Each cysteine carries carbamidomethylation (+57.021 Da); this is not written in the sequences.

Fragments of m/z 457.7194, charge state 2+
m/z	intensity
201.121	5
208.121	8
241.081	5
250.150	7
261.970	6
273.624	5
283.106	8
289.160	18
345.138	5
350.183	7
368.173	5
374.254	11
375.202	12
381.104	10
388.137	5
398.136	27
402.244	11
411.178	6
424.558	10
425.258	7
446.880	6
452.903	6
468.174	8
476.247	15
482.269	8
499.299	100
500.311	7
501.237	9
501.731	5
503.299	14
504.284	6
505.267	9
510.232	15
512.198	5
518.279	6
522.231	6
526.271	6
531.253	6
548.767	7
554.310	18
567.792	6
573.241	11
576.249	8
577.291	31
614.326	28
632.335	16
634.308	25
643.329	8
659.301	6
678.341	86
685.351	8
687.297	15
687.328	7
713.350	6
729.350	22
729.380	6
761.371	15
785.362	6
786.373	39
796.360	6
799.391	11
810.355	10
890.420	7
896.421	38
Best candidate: QGDDPIGGR
P(correct): 99%
Mods: none
Chemical formula: C36H59N13O15
Precursor mass error: -1.2 ppm
Explained intensity: 31%
Bond coverage: 6 of 8
Source protein: Tensin-3 (Tns3, Q5SSZ5)
Location: 756-764
Stretches of unproven order: G7-R9
Fragment ions: 250.150 y5^2 | 283.106 b3-H2O | 289.160 y3 | 398.136 b4-H2O | 402.244 y4 | 482.269 y5-NH3 | 499.299 y5 | 614.326 y6 | 729.350 y7 | 786.373 y8

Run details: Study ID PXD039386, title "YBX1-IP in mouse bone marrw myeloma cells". The sample derives from Mus musculus. Recorded for this sample: material: bone marrow myeloma cells; treatment: immunoprecipitation with anti-YBX1 antibody; extract: YBX1 immunoprecipitate, in-gel trypsin digest. Proteins were subjected to digestion with trypsin. Note that the data were acquired on Q Exactive HF with CID fragmentation.